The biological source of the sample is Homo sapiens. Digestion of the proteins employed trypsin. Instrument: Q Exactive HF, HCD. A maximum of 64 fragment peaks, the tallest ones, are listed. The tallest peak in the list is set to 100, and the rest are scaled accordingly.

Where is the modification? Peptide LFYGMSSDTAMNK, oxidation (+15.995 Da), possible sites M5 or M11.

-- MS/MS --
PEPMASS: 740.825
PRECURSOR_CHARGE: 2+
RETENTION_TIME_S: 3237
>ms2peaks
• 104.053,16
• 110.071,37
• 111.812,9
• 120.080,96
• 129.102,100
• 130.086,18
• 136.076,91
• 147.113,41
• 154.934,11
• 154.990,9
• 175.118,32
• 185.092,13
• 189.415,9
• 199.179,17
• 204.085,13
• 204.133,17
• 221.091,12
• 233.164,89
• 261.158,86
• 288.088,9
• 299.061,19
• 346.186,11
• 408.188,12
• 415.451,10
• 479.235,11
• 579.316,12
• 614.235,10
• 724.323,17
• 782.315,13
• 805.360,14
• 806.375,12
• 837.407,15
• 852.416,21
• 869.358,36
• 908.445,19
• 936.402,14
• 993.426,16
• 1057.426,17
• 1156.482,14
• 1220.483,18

M11, not M5, is consistent with y3 at 408.188, y7 at 782.315 and y8 at 869.358. The modification is located at M11, i.e. LFYGMSSDTAM(ox)NK.

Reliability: almost certain
Annotated peaks: y1-H2O = 129.102, imm. F = 120.080, imm. Y = 136.076, a2 = 233.164, b2 = 261.158, y1 = 147.113, y8 = 869.358, y1-NH3 = 130.086, b11 = 1220.483, y10 = 1057.426, imm. M = 104.053, y10-CH4SO = 993.426, y11-CH4SO = 1156.482, y9-CH4SO = 936.402, y8-CH4SO = 805.360, y7 = 782.315, int YG = 221.091, y3 = 408.188, y4 = 479.235